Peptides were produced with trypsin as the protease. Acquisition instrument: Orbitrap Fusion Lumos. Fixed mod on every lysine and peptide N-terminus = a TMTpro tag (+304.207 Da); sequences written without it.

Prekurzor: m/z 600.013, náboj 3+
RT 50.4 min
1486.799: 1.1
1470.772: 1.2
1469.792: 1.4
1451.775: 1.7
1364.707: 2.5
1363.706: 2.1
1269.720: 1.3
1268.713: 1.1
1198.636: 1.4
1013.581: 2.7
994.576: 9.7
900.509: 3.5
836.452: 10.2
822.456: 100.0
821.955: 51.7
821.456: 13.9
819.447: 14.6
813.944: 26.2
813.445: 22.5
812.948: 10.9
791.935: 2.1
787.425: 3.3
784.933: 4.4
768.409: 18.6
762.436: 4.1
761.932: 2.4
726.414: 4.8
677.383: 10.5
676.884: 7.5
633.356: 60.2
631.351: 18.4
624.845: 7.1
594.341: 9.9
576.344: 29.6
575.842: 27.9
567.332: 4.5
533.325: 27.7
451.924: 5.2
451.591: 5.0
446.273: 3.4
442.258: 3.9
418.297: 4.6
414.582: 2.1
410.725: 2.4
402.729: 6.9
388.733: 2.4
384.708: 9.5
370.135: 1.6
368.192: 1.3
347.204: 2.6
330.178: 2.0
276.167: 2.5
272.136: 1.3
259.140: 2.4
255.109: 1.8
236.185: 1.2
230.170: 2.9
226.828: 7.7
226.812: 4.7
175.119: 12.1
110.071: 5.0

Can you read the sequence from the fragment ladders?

The neutral mass is 1797.017 Da for the 3+ precursor at m/z 600.013.

Beginning at water plus a proton (19.018), read the y ions from the C-terminus:
y1 175.119: +156.101 = R
y2 276.167: +101.048 = T
y3 347.204: +71.037 = A
y4 446.273: +99.069 = V
y6 631.351: +185.078 = possibly A + N, or G + Q (order not shown)
y7 768.409: +137.058 = H
y9 994.576: +226.167 = perhaps L/I + L/I
The gap from the last y ion to the whole peptide (MH+) is 803.45, which corresponds to a gap that this step does not resolve

For the b series, read from the N-terminus and start from a proton (1.007):
b1 418.297: +417.290 = L/I with the terminal +304.21
b2 533.325: +115.028 = D

The complement of y 994.576 lies 271.13 from b 533.325: possibly D + R (order not shown)

Reading, N- to C-terminus: LD<gap 271.13><gap 226.167>H<gap 185.078>VATR (unresolved stretches are given as masses). Any L could be I.

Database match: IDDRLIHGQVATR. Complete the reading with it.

DR accounts for the 271.13 gap (calc. 271.128).
LI accounts for the 226.167 gap (calc. 226.168).
GQ accounts for the 185.078 gap (calc. 185.080).
Total: 1797.018 Da calculated, 1797.017 Da from the precursor.

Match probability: 99%
Labelled peaks: 110.071 is imm. H | 175.119 is y1 | 259.140 is y2-NH3 | 272.136 is DR internal | 276.167 is y2 | 330.178 is y3-NH3 | 347.204 is y3 | 384.708 is y7(2+) | 402.729 is b4(2+) | 418.297 is b1 | 446.273 is y4 | 533.325 is b2 | 567.332 is y10-NH3(2+) | 575.842 is y10(2+) | 576.344 is y10(2+) M+1 | 594.341 is p-NH3(3+) | 624.845 is y11-NH3(2+) | 631.351 is y6 | 633.356 is y11(2+) | 676.884 is b9(2+) | 677.383 is b9(2+) M+1 | 726.414 is b10(2+) | 761.932 is b11(2+) | 762.436 is b11(2+) M+1 | 768.409 is y7 | 787.425 is b4-NH3 | 900.509 is b5-NH3 | 994.576 is y9 | 1363.706 is y12-NH3 | 1364.707 is y12-NH3 M+1